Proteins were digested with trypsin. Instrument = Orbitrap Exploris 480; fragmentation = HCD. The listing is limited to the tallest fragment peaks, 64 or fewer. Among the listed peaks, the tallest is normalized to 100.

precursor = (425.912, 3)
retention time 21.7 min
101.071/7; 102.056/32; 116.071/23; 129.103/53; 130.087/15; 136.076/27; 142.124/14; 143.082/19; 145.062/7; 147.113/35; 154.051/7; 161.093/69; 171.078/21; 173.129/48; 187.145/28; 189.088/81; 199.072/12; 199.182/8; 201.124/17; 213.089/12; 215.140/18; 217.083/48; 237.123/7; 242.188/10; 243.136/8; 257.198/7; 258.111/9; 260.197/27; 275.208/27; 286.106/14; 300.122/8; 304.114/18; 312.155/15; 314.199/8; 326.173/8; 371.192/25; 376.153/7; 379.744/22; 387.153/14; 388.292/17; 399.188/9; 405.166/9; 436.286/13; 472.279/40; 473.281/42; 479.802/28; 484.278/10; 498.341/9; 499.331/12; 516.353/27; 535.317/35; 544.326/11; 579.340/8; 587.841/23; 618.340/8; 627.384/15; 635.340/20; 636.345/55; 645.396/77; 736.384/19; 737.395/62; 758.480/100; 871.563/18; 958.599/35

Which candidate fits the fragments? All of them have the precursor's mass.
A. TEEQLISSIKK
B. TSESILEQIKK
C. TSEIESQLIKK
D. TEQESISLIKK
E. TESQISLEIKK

It is B, TSESILEQIKK. Series b and y, matched ions: 4 for A, 15 for B, 8 for C, 4 for D and 6 for E.

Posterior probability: 0.99
Annotated peaks: 101.071 imm Q, 102.056 imm E, 129.103 y1-18, 130.087 y1-17, 147.113 y1, 161.093 a2, 171.078 b2-18, 173.129 internal SI-28, 189.088 b2, 199.072 internal SE-18, 201.124 internal SI, 215.140 internal LE-28, 217.083 internal SE, 242.188 internal IK, 243.136 internal LE, 257.198 y2-18, 258.111 internal EQ, 275.208 y2, 286.106 internal SES-18, 300.122 b3-18, 304.114 internal SES, 314.199 y5-18^2, 371.192 internal LEQ, 379.744 y6^2, 387.153 b4-18, 388.292 y3, 405.166 b4, 436.286 y7^2, 479.802 y8^2, 484.278 internal ILEQ, 498.341 y4-18, 499.331 y4-17, 516.353 y4, 535.317 y9-18^2, 544.326 y9^2, 587.841 y10^2, 627.384 y5-18, 645.396 y5, 758.480 y6, 871.563 y7, 958.599 y8